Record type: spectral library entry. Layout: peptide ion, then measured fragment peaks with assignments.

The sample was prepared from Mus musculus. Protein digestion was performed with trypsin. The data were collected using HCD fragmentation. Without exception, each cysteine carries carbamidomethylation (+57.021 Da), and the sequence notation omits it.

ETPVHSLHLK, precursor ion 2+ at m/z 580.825
- 84.08 | 52 = imm(K-NH3),
- 86.10 | 11 = imm(L/I),
- 101.07 | 4,
- 101.11 | 7 = imm(K),
- 110.07 | 17 = imm(H),
- 120.08 | 14,
- 129.10 | 100 = y1-H2O+,
- 130.09 | 15 = y1-NH3+,
- 136.08 | 7,
- 140.07 | 8,
- 147.11 | 37 = y1+,
- 158.08 | 4,
- 169.13 | 15 = PV-CO internal,
- 173.13 | 11 = SL-CO internal,
- 175.12 | 9,
- 185.09 | 13,
- 197.13 | 9 = PV internal,
- 201.12 | 4 = SL internal,
- 203.10 | 13 = a2+,
- 212.10 | 5,
- 213.09 | 9 = b2-H2O+,
- 216.93 | 5,
- 216.95 | 4,
- 231.10 | 8 = b2+,
- 231.15 | 9,
- 251.15 | 4 = LH internal,
- 259.14 | 5,
- 260.20 | 15 = y2+,
- 261.15 | 5,
- 276.17 | 7,
- 310.14 | 5 = b3-H2O+,
- 334.18 | 4 = PVH internal,
- 341.18 | 6,
- 358.21 | 26,
- 367.72 | 26 = y6++,
- 397.25 | 7 = y3+,
- 417.25 | 5 = y7++,
- 422.25 | 6,
- 428.22 | 4,
- 442.22 | 7 = b8-H2O++,
- 445.24 | 18,
- 456.77 | 7 = y8-H2O++,
- 465.78 | 62 = y8++,
- 516.31 | 8 = y9++,
- 562.82 | 11,
- 563.30 | 6,
- 571.82 | 27 = parent-H2O++,
- 572.80 | 19,
- 589.33 | 5,
- 597.37 | 17 = y5+,
- 671.37 | 6,
- 686.38 | 11,
- 717.39 | 5,
- 734.43 | 25 = y6+,
- 746.37 | 4 = b7-H2O+,
- 784.44 | 5,
- 804.42 | 8,
- 815.42 | 13,
- 833.49 | 4 = y7+,
- 883.43 | 5 = b8-H2O+,
- 886.46 | 46,
- 930.55 | 17 = y8+,
- 1015.50 | 4,
- 1033.53 | 35
Estimated confidence: 0.99

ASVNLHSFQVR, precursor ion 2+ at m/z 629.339
- 101.07 | 5 = imm(Q),
- 102.06 | 8,
- 102.09 | 4,
- 110.07 | 19 = imm(H),
- 112.09 | 5 = imm(R-NH3),
- 115.09 | 3,
- 120.08 | 12 = imm(F),
- 129.10 | 34,
- 130.09 | 8,
- 136.08 | 13,
- 147.11 | 15,
- 157.11 | 9 = y1-H2O+,
- 158.09 | 6 = y1-NH3+,
- 159.08 | 4 = b2+,
- 171.11 | 4,
- 173.13 | 5,
- 175.12 | 100 = y1+,
- 184.17 | 5,
- 187.11 | 4,
- 197.13 | 4,
- 200.14 | 4,
- 201.12 | 6,
- 204.13 | 3,
- 209.13 | 6,
- 214.12 | 3,
- 215.14 | 6,
- 228.13 | 4,
- 240.13 | 7 = b3-H2O+,
- 258.14 | 5 = b3+,
- 272.14 | 15,
- 272.17 | 5,
- 284.19 | 5,
- 286.19 | 5,
- 288.20 | 3,
- 372.19 | 4 = b4+,
- 386.24 | 5,
- 387.20 | 6 = y6++,
- 399.27 | 4,
- 416.30 | 27,
- 500.77 | 4 = y8++,
- 501.29 | 5,
- 549.31 | 4 = y4+,
- 565.30 | 18,
- 594.32 | 4,
- 598.87 | 5,
- 599.37 | 9,
- 606.88 | 11,
- 611.38 | 5,
- 611.87 | 6,
- 619.89 | 10,
- 620.38 | 83,
- 636.35 | 13 = y5+,
- 658.43 | 3,
- 755.40 | 4 = y6-H2O+,
- 773.40 | 16 = y6+,
- 841.48 | 18,
- 886.49 | 5 = y7+,
- 954.56 | 7,
- 985.65 | 8,
- 1000.54 | 5 = y8+,
- 1002.51 | 4,
- 1082.66 | 24,
- 1100.67 | 7,
- 1197.72 | 4
Estimated confidence: 0.99

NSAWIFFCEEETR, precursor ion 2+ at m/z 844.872
- 120.08 | 13 = imm(F),
- 129.10 | 17,
- 136.08 | 13,
- 147.11 | 8,
- 159.09 | 36 = imm(W),
- 169.10 | 6,
- 169.13 | 7,
- 175.12 | 21 = y1+,
- 197.13 | 7,
- 201.12 | 10,
- 202.08 | 44 = b2+,
- 216.61 | 16,
- 226.12 | 8,
- 229.12 | 10,
- 233.13 | 10,
- 245.12 | 11 = a3+,
- 255.11 | 9 = b3-H2O+,
- 258.12 | 6 = AW internal,
- 261.13 | 7,
- 272.18 | 16,
- 273.12 | 52 = b3+,
- 276.17 | 10 = y2+,
- 332.16 | 11,
- 345.15 | 6,
- 395.17 | 20,
- 405.20 | 7 = y3+,
- 414.18 | 7,
- 442.28 | 9,
- 459.20 | 26 = b4+,
- 508.25 | 8,
- 534.25 | 7 = y4+,
- 663.30 | 9 = y5+,
- 765.38 | 9,
- 781.42 | 8,
- 792.42 | 11,
- 823.32 | 25 = y6+,
- 827.40 | 10,
- 828.37 | 6,
- 835.93 | 6,
- 884.49 | 6,
- 917.45 | 12,
- 970.39 | 41 = y7+,
- 980.48 | 26,
- 981.47 | 8,
- 982.48 | 7,
- 986.54 | 6,
- 988.55 | 6,
- 1010.50 | 23,
- 1012.53 | 9,
- 1045.56 | 13,
- 1051.52 | 32,
- 1052.50 | 11,
- 1104.53 | 7,
- 1117.45 | 100 = y8+,
- 1119.06 | 10,
- 1119.52 | 18,
- 1125.54 | 9,
- 1164.60 | 24,
- 1183.11 | 7,
- 1230.55 | 58 = y9+,
- 1232.53 | 12,
- 1416.63 | 29 = y10+,
- 1418.62 | 10,
- 1487.66 | 8 = y11+
Estimated confidence: 0.99

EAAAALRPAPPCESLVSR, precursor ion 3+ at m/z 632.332
- 136.08 | 11,
- 147.11 | 11,
- 155.08 | 10,
- 167.08 | 18,
- 173.09 | 19 = a2+,
- 175.12 | 43 = y1+,
- 183.08 | 10 = b2-H2O+,
- 185.09 | 8,
- 195.08 | 26,
- 196.06 | 23,
- 201.09 | 12 = b2+,
- 213.09 | 22,
- 226.12 | 7,
- 228.13 | 15,
- 254.11 | 10 = b3-H2O+,
- 259.07 | 100,
- 266.15 | 9 = PAP internal,
- 277.08 | 51,
- 288.20 | 28,
- 297.15 | 10,
- 325.15 | 15 = b4-H2O+,
- 330.15 | 22,
- 358.14 | 27,
- 375.17 | 15,
- 376.15 | 9,
- 387.27 | 26,
- 436.24 | 9,
- 470.31 | 14,
- 486.20 | 8,
- 522.76 | 40 = y9++,
- 534.31 | 38,
- 561.34 | 15 = y5+,
- 583.39 | 12,
- 592.31 | 7,
- 600.25 | 7,
- 618.86 | 25,
- 623.32 | 9,
- 647.39 | 34,
- 665.37 | 8 = b7-H2O+,
- 677.33 | 9,
- 684.85 | 8 = y12++,
- 690.38 | 17 = y6+,
- 697.43 | 33,
- 713.33 | 17,
- 741.40 | 25 = y13++,
- 761.43 | 95,
- 776.92 | 44 = y14++,
- 805.47 | 9,
- 808.46 | 8,
- 812.43 | 32 = y15++,
- 825.49 | 42,
- 833.46 | 43 = b9-H2O+,
- 847.95 | 43 = y16++,
- 850.40 | 13 = y7+,
- 851.47 | 12 = b9+,
- 872.46 | 26,
- 889.49 | 88,
- 900.45 | 13,
- 924.56 | 42,
- 947.46 | 35 = y8+,
- 979.49 | 10,
- 988.56 | 67,
- 1044.50 | 7 = y9+,
- 1212.59 | 9 = y11+
Estimated confidence: 0.99